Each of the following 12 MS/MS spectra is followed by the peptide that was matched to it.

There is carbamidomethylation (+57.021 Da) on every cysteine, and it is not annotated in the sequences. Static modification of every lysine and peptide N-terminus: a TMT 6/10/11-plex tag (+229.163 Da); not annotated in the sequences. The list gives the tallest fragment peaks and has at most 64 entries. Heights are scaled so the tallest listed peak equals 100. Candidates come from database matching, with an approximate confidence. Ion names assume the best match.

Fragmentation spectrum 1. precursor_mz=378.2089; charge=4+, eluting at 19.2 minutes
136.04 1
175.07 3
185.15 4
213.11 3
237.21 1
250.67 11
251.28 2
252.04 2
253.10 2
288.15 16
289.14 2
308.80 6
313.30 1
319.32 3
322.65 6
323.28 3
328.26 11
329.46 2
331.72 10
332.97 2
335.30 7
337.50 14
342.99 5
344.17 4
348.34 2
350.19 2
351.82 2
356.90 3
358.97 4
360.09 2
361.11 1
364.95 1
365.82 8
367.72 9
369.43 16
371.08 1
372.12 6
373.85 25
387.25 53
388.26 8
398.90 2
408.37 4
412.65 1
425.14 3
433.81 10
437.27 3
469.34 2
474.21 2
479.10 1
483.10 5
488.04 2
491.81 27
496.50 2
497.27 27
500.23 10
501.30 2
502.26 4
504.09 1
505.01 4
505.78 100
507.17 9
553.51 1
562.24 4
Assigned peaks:
ion	m/z
y1	175.07
y2	288.15
y3	387.25
y4	500.23
y4 2+	250.67
y5 2+	319.32
y7 2+	433.81
y8 2+	502.26
b3	507.17
b4 2+	322.65
b6 2+	437.27
b7 2+	505.78
b7 3+	337.50
b8 2+	562.24
precursor-H2O 4+	373.85
y3 isotope	388.26
y4 isotope	501.30
Interpretation: GGYHDNHIVIR (99%)
Modifications: only the fixed ones; Formula: C64[13C]4H105N20[15N]O18; Precursor mass error: +0.9 ppm; Share of listed intensity explained: 58%; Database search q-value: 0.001; Observed mass: 1508.806 Da

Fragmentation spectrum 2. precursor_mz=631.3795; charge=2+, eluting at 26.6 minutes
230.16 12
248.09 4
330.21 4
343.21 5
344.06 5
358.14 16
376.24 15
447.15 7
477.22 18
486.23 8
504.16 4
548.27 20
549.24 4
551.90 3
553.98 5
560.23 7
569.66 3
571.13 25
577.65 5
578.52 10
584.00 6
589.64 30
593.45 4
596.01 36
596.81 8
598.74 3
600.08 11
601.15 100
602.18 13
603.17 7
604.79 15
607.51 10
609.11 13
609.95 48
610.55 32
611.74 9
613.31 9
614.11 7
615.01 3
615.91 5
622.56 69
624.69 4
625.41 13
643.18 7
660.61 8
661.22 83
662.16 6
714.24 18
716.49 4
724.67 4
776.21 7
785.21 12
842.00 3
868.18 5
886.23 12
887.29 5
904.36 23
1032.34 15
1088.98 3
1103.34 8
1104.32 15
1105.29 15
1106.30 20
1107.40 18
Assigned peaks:
ion	m/z
y1	376.24
y2	477.22
y3	548.27
y4	661.22
y5	776.21
y6	904.36
b2	486.23
b3	601.15
b4	714.24
b5	785.21
b6	886.23
y4-H2O	643.18
b3-NH3	584.00
b6-H2O	868.18
a1	330.21
b1 or y1-H2O	358.14
precursor-H2O 2+	622.56
y3 isotope	549.24
b3 isotope	602.18
y4 isotope	662.16
Interpretation: QQDIATK (99%)
Modifications: only the fixed ones; Formula: C49[13C]8H98N12[15N]2O17; Precursor mass error: +0.1 ppm; Share of listed intensity explained: 48%; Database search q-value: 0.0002; Observed mass: 1260.744 Da

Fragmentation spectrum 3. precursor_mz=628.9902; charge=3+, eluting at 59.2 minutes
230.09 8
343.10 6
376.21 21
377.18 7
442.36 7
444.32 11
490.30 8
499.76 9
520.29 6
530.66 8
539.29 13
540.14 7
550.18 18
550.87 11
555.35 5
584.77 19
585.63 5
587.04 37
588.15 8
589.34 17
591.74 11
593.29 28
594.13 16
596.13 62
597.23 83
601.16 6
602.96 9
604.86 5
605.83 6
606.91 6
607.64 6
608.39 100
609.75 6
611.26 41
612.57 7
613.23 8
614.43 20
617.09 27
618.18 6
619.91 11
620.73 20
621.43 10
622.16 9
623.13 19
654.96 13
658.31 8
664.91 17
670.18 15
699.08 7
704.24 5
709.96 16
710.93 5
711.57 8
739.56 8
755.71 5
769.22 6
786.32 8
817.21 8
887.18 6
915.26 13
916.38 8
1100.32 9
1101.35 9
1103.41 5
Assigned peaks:
ion	m/z
y1	376.21
y2	539.29
y4	786.32
y5 2+	444.32
y8 2+	611.26
b7 2+	499.76
b8 2+	550.18
b5-H2O	704.24
b9-H2O 2+	584.77
b10-H2O 2+	664.91
a3	490.30
precursor-H2O 3+	623.13
y1 isotope	377.18
Interpretation: SSNFGYITSCYK (90%)
Modifications: only the fixed ones; Formula: C79[13C]8H131N17[15N]2O25S; Precursor mass error: -0.3 ppm; Share of listed intensity explained: 21%; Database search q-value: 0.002; Observed mass: 1883.949 Da

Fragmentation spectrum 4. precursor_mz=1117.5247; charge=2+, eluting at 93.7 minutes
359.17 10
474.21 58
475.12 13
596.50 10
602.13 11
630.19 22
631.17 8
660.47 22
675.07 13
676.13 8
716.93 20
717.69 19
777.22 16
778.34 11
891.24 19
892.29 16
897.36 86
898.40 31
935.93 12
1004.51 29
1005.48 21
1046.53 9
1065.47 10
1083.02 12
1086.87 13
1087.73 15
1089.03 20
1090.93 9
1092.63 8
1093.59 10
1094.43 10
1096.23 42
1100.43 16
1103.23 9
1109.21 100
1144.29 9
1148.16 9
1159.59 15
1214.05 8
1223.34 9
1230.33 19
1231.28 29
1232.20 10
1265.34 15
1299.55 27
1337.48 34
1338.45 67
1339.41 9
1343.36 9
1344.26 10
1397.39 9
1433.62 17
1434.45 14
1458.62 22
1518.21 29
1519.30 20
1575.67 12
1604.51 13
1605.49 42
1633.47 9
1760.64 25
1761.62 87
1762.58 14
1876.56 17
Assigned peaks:
ion	m/z
y7	897.36
y10	1230.33
y11	1343.36
y13	1604.51
y15	1760.64
b1	359.17
b2	474.21
b4	630.19
b5	777.22
b6	891.24
b7	1004.51
b10	1337.48
b11-H2O	1433.62
a4	602.13
precursor-NH3 2+	1109.21
b2 isotope	475.12
b4 isotope	631.17
y7 isotope	898.40
b7 isotope	1005.48
b11-H2O isotope	1434.45
Interpretation: EDGVFNISMDNTCSLFR (90%)
Modifications: only the fixed ones; Formula: C92[13C]4H149N24[15N]O32S2; Precursor mass error: +0.1 ppm; Share of listed intensity explained: 41%; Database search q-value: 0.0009; Observed mass: 2233.035 Da

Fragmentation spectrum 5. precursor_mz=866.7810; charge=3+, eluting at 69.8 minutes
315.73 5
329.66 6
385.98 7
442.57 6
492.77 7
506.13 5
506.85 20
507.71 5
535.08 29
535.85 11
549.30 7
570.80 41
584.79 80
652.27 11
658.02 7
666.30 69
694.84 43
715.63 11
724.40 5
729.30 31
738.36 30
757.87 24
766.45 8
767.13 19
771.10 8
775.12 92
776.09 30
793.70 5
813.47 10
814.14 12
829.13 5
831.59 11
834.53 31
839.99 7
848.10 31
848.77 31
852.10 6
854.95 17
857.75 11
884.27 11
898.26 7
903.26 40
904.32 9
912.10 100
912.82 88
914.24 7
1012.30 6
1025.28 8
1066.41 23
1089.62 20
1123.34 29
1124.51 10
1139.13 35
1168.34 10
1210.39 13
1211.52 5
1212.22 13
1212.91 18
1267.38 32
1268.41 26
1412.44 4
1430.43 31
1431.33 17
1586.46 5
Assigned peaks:
ion	m/z
y4	549.30
y6	775.12
y7	903.26
y8	1066.41
y9	1123.34
y10	1210.39
y11	1267.38
y12	1430.43
y12 2+	715.63
y14	1586.46
y14 2+	793.70
y15 2+	857.75
y16 2+	914.24
b3	658.02
b3 2+	329.66
b4	771.10
b4 2+	385.98
b5	884.27
b5 2+	442.57
b6	1012.30
b6 2+	506.85
b7 2+	535.08
b8	1168.34
b8 2+	584.79
b9 2+	666.30
b10 2+	694.84
b11 2+	738.36
b12 2+	767.13
b13 2+	848.10
b14 2+	912.10
b16 2+	1025.28
b17 2+	1089.62
b18 2+	1139.13
b19 2+	1212.91
y12-H2O	1412.44
b11-H2O 2+	729.30
b12-H2O 2+	757.87
y6 isotope	776.09
y7 isotope	904.32
y9 isotope	1124.51
y10 isotope	1211.52
y11 isotope	1268.41
y12 isotope	1431.33
Interpretation: QYHLLQGVYGSGYQPEQVFR (98%)
Modifications: only the fixed ones; Formula: C117[13C]4H177N30[15N]O33; Precursor mass error: -0.7 ppm; Share of listed intensity explained: 75%; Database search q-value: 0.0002; Observed mass: 2597.321 Da

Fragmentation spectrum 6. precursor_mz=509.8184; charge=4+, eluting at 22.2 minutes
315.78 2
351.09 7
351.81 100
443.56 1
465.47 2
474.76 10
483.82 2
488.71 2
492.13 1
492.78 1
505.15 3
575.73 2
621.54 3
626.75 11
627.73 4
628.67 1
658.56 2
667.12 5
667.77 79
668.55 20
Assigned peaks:
ion	m/z
y7 2+	575.73
y9 2+	667.77
b2 2+	351.81
Interpretation: KDPSASATSKK (90%)
Modifications: only the fixed ones; Formula: C78[13C]16H162N18[15N]4O26; Precursor mass error: -0.2 ppm; Share of listed intensity explained: 70%; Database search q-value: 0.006; Observed mass: 2035.244 Da

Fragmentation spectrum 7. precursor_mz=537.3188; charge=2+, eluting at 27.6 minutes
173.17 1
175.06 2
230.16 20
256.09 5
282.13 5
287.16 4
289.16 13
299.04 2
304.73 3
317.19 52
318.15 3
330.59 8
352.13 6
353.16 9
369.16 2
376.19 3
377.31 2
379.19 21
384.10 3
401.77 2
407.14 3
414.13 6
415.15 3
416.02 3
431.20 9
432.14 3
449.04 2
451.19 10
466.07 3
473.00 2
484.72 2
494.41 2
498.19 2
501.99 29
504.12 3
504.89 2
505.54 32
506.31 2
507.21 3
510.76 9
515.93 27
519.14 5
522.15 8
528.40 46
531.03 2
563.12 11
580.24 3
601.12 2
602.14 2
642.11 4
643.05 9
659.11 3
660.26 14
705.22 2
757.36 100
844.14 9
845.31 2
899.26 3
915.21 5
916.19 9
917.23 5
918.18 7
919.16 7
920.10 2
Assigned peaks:
ion	m/z
y1	175.06
y3	369.16
y5	563.12
y5 2+	282.13
y6	660.26
y6 2+	330.59
y7	757.36
y7 2+	379.19
b1	317.19
b2	414.13
y3-NH3	352.13
a1	289.16
a4	580.24
precursor-H2O 2+	528.40
Interpretation: SPPPPPPR (99%)
Modifications: only the fixed ones; Formula: C47[13C]4H81N12[15N]O12; Precursor mass error: -0.2 ppm; Share of listed intensity explained: 50%; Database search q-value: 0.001; Observed mass: 1072.623 Da

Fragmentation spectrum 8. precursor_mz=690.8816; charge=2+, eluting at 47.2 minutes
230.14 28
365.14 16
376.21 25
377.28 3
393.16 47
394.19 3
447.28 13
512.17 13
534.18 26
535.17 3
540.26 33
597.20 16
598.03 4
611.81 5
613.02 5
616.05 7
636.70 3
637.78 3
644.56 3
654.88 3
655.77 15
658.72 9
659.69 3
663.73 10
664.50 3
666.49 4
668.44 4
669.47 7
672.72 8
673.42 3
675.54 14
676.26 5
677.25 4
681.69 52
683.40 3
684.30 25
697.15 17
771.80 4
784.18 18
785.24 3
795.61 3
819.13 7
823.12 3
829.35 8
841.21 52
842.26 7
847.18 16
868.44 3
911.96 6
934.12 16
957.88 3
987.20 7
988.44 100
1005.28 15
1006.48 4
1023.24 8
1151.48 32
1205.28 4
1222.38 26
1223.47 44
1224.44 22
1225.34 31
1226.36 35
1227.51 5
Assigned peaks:
ion	m/z
y1	376.21
y2	447.28
y3	534.18
y4	697.15
y5	784.18
y6	841.21
y7	988.44
b1	393.16
b2	540.26
b3	597.20
b4	684.30
b5	847.18
b6	934.12
b7	1005.28
b5-H2O	829.35
b7-H2O	987.20
a1	365.14
a2	512.17
precursor-H2O 2+	681.69
y1 isotope	377.28
b1 isotope	394.19
y3 isotope	535.17
b3 isotope	598.03
y5 isotope	785.24
y6 isotope	842.26
b7 isotope	1006.48
Interpretation: YFGSYSAK (99%)
Modifications: only the fixed ones; Formula: C60[13C]8H99N11[15N]2O17; Precursor mass error: -0.3 ppm; Share of listed intensity explained: 59%; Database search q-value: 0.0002; Observed mass: 1379.749 Da

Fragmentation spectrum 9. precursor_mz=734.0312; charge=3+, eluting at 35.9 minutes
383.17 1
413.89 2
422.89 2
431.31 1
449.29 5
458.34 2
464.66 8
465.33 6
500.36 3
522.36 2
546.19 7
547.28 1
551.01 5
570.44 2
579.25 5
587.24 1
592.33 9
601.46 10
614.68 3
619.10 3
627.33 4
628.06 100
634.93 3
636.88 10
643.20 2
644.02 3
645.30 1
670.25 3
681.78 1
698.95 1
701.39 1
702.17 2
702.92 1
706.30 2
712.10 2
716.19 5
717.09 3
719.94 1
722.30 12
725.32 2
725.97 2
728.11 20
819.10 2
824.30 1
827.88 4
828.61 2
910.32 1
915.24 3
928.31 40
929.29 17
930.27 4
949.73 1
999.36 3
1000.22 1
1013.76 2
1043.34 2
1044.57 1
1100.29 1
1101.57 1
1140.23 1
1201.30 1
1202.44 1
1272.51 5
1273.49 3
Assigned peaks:
ion	m/z
y4	546.19
y6	716.19
y8	928.31
y8 2+	464.66
y9	999.36
y9 2+	500.36
y11 2+	579.25
y12 2+	643.20
b6	915.24
b9 2+	601.46
b10	1272.51
b10 2+	636.88
b14 2+	827.88
b4-H2O	725.32
b9-H2O 2+	592.33
precursor-H2O 3+	728.11
y4 isotope	547.28
y6 isotope	717.09
y8 isotope	929.29
y9 isotope	1000.22
b10 isotope	1273.49
Interpretation: QQEQTAQGTAPDAVDQQR (99%)
Modifications: only the fixed ones; Formula: C86[13C]4H147N28[15N]O35; Precursor mass error: -0.1 ppm; Share of listed intensity explained: 45%; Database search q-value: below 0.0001; Observed mass: 2199.072 Da

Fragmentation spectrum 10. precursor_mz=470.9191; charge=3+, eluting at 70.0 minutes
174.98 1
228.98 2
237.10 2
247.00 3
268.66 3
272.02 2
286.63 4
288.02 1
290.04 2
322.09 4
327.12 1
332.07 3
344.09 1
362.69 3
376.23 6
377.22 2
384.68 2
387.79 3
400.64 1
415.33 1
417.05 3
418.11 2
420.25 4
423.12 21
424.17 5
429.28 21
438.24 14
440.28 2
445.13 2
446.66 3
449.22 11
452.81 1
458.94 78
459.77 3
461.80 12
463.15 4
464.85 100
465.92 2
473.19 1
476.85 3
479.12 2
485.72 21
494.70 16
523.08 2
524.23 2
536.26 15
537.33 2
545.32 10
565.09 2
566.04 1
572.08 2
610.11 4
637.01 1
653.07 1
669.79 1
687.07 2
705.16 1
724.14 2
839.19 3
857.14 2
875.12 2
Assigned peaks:
ion	m/z
y2	322.09
y3	423.12
y4	536.26
y4 2+	268.66
y6 2+	362.69
y7	839.19
y7 2+	420.25
b5 2+	387.79
b6 2+	438.24
b7 2+	494.70
b8 2+	545.32
b6-H2O 2+	429.28
b7-H2O 2+	485.72
precursor-H2O 3+	464.85
y3 isotope	424.17
y4 isotope	537.33
Interpretation: NEVDSTLTFR (99%)
Modifications: only the fixed ones; Formula: C58[13C]4H100N15[15N]O21; Precursor mass error: +0.1 ppm; Share of listed intensity explained: 56%; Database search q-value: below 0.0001; Observed mass: 1409.735 Da

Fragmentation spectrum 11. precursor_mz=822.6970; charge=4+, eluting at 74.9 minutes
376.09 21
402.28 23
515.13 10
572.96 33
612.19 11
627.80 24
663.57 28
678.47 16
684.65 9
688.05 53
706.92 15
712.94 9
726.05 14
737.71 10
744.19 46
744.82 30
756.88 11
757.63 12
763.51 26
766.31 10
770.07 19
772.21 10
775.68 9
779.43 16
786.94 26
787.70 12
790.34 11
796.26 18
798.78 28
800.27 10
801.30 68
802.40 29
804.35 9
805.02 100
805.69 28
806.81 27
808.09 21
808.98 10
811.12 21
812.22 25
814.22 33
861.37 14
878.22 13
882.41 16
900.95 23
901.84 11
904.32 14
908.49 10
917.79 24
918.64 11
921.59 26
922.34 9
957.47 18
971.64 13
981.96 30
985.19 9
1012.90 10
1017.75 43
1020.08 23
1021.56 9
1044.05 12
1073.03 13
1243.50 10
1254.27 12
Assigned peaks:
ion	m/z
y1	376.09
y10 2+	663.57
y14 2+	900.95
y15 2+	957.47
y20 2+	1243.50
b3 2+	402.28
b6 2+	572.96
b8 2+	688.05
b11 2+	882.41
b13 2+	981.96
b14 2+	1017.75
Interpretation: KTDILDTEIFEAQAPIEAHSEDK (99%)
Modifications: only the fixed ones; Formula: C137[13C]12H238N31[15N]3O48; Precursor mass error: +1.4 ppm; Share of listed intensity explained: 23%; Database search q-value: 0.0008; Observed mass: 3286.759 Da

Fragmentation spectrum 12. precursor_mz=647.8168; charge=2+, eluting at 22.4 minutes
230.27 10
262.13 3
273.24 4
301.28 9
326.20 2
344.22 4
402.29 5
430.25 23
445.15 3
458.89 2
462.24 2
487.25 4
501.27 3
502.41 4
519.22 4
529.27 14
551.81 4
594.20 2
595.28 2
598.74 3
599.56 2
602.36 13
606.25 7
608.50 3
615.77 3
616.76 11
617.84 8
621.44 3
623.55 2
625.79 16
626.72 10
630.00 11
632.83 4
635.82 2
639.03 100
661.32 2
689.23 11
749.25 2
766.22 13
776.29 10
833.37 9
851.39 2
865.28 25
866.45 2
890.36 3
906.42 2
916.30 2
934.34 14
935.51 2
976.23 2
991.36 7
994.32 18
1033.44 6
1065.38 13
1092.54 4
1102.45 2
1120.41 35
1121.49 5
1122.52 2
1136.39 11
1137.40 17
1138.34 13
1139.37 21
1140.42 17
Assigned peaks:
ion	m/z
y4	462.24
y5	519.22
y6	606.25
y7	766.22
y8	865.28
y9	994.32
b1	301.28
b2	430.25
b3	529.27
b4	689.23
b5	776.29
b6	833.37
b7	934.34
b8	991.36
b9	1120.41
y4-NH3	445.15
b7-H2O	916.30
b9-H2O	1102.45
a1	273.24
a2	402.29
a3	501.27
a4	661.32
precursor-H2O 2+	639.03
y8 isotope	866.45
b7 isotope	935.51
b9 isotope	1121.49
Interpretation: AEVCSGTGER (99%)
Modifications: only the fixed ones; Formula: C48[13C]4H88N15[15N]O20S; Precursor mass error: +0.3 ppm; Share of listed intensity explained: 58%; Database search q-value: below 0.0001; Observed mass: 1293.619 Da

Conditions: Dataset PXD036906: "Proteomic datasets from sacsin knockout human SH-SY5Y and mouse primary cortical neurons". Biological source: Mus musculus. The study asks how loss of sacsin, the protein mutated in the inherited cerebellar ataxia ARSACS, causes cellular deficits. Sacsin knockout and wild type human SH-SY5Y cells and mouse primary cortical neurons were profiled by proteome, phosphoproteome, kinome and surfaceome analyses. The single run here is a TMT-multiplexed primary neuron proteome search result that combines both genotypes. Cleaved with trypsin. Fragmentation technique: CID. Fragment masses are of low resolution, good to about 0.5 m/z.